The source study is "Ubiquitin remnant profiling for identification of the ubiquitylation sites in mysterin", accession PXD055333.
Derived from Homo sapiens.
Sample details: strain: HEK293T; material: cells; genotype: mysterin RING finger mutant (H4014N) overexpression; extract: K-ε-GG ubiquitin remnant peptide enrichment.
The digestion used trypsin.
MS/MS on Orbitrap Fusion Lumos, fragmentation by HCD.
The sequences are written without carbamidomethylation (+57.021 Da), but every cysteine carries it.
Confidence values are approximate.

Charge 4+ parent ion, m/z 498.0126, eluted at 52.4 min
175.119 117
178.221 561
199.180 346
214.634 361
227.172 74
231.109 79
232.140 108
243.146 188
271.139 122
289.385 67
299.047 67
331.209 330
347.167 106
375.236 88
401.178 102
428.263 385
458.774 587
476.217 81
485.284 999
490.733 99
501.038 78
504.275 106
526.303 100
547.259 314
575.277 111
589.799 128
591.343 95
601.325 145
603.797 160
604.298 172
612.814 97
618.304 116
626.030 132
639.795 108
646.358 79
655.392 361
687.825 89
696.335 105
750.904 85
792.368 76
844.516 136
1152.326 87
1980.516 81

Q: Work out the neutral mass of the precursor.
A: It comes to 1988.021 Da, via (m/z − 1.00728) × 4.

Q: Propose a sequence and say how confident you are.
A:
1) DK[GG]QNLHENLQGLGPGVR 99%

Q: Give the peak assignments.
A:
485.284: y5
428.263: y4
214.634: y4++
655.392: y7
331.209: y3
547.259: b8++
243.146: y5++
604.298: b9++ iso1
603.797: b9++
175.119: y1
696.335: b11++
687.825: b11-NH3++

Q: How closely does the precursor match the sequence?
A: The m/z should be 498.0120 in theory, so the error is +1.3 ppm.